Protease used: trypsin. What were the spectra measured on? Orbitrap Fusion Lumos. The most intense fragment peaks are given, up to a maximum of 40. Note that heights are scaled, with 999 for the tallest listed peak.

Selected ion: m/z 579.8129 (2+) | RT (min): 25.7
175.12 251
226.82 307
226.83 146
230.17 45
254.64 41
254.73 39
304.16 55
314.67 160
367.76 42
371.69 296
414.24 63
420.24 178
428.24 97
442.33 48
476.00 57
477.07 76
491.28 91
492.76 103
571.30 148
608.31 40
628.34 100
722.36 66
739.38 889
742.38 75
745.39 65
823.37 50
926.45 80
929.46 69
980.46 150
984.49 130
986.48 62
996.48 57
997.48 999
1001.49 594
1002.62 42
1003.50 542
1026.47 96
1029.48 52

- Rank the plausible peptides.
  (+304.21)-DAHNLER - firm, 99%

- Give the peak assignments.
  175.12  y1
304.16  y2
371.69  b4 2+
420.24  b1
428.24  b5 2+
491.28  b2
492.76  b6 2+
571.30  precursor-NH3 2+
628.34  b3
722.36  y6-NH3
739.38  y6
742.38  b4

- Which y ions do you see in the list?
  y1, y2 and y6.

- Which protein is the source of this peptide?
  Cell division inhibitor SULA (sulA, Q6ML18), residues 325 to 331.

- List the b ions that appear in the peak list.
  b1, b2, b3, b4, b5 and b6.